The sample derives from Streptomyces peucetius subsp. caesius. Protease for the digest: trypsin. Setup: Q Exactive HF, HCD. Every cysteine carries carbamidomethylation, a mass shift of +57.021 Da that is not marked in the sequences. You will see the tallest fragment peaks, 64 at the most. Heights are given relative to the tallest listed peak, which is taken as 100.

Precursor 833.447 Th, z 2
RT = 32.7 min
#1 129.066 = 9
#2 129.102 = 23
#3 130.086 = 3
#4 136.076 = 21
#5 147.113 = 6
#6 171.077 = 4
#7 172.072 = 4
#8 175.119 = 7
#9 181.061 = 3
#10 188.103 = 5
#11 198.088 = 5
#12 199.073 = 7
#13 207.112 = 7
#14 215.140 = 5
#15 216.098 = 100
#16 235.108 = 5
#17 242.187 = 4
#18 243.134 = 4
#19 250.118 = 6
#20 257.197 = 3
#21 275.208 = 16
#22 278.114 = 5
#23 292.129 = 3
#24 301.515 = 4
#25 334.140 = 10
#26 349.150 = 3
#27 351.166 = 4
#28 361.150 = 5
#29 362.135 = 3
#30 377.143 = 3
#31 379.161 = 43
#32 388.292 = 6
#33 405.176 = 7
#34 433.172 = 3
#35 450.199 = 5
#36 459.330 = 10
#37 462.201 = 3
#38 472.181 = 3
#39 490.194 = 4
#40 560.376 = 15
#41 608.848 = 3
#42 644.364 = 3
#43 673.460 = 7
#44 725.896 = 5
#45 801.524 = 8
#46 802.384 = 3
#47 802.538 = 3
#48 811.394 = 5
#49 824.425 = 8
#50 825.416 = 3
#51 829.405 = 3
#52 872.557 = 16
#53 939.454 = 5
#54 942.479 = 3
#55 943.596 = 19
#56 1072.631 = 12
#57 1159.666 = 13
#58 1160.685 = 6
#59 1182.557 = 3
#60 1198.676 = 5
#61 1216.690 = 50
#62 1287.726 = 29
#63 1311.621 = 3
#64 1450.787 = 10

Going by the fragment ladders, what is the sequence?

Precursor at m/z 833.447 and 2+, hence neutral mass 1664.879 Da.

In the y series, reading runs from the C-terminus and begins at water plus a proton (19.018):
y1 147.113: +128.095 = K
y2 275.208: +128.095 = K
y3 388.292: +113.084 = L/I
y4 459.330: +71.038 = A
y5 560.376: +101.046 = T
y6 673.460: +113.084 = L/I
y7 801.524: +128.064 = Q
y8 872.557: +71.033 = A
y9 943.596: +71.039 = A
y10 1072.631: +129.035 = E
y11 1159.666: +87.035 = S
y12 1216.690: +57.024 = G
y13 1287.726: +71.036 = A
y14 1450.787: +163.061 = Y
Mass difference, last y ion to MH+: 215.10 = possibly N + T, or Q + S

b-ion ladder, read starting at the N-terminus, from a single proton (1.007):
b2 216.098: +215.091 = possibly N + T, or Q + S
b3 379.161: +163.063 = Y
b4 450.199: +71.038 = A

These steps get as far as <gap 215.091>YAGSEAAQLTALKK, leaving the gaps open. Leu and Ile weigh the same, so both are written L.

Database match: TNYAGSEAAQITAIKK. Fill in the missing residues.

The gap of 215.091 is TN, calculated 215.091.
Calculated mass 1664.873 Da; observed 1664.879 Da.

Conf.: 99%
Annotated peaks: y(1) +K = 147.113, y(2) +K = 275.208, y(3) +I = 388.292, y(4) +A = 459.330, y(5) +T = 560.376, y(6) +I = 673.460, y(7) +Q = 801.524, y(8) +A = 872.557, y(9) +A = 943.596, y(10) +E = 1072.631, y(11) +S = 1159.666, y(12) +G = 1216.690, y(12)^2 = 608.848, y(13) +A = 1287.726, y(13)^2 = 644.364, y(14) +Y = 1450.787, y(14)^2 = 725.896, b(2) +TN = 216.098, b(3) +Y = 379.161, b(4) +A = 450.199, y(1)-18 = 129.102, y(1)-17 = 130.086, y(2)-18 = 257.197, y(12)-18 = 1198.676, b(2)-18 = 198.088, b(2)-17 = 199.073, b(3)-18 = 361.150, b(3)-17 = 362.135, b(4)-17 = 433.172, b(5)-17 = 490.194, a(2) = 188.103, a(3) = 351.166, internal AG = 129.066, internal YA-28 = 207.112, internal IT = 215.140, internal YA = 235.108, internal IK = 242.187, internal NY-28 = 250.118, internal NY = 278.114, internal YAG = 292.129, internal NYA = 349.150, imm(Y) = 136.076